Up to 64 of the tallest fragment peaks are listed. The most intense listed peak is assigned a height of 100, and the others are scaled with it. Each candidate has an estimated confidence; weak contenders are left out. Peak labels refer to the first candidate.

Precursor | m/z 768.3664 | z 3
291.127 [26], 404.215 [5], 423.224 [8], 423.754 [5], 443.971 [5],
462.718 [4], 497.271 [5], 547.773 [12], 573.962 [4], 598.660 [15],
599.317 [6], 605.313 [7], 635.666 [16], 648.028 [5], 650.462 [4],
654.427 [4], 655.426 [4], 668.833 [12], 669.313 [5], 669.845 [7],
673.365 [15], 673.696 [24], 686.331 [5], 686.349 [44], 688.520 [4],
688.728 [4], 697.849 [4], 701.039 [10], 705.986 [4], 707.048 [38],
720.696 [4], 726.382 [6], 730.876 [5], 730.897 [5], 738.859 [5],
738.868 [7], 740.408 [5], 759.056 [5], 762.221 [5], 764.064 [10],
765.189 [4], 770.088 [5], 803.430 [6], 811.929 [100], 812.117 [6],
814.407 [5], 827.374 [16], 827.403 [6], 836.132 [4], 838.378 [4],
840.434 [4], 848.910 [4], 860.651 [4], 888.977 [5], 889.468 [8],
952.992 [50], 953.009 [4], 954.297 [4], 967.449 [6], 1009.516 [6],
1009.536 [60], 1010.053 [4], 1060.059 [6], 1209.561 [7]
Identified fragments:
| m/z | ion |
|---|---|
| 423.224 | y3 +FEK |
| 967.449 | y9 |
| 1209.561 | y11 +LE |
| 738.868 | y14^2 +PGI |
| 827.374 | b6 |
| 462.718 | b7^2 +P |
| 547.773 | b9^2 +GI |
| 668.833 | b11^2 +LE |
Top hit: RQFEEHPGILEGTEAADFEK [90%]
Modifications: none; Calculated monoisotopic mass: 2302.0866 Da; Mass error: -4.0 ppm; Intensity explained: 10%; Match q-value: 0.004; Order taken from the database: R1-H6, G8-I9, L10-E11, G12-D17, F18-K20

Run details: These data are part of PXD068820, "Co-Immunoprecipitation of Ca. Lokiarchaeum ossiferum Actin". The biological material was derived from Candidatus Lokiarchaeum ossiferum. Sample conditions: material: formaldehyde-crosslinked cell lysate; treatment: anti-Lokiactin antibody pull-down; extract: immunoprecipitation, on-bead digest. Digestion: trypsin. The instrument used was timsTOF HT.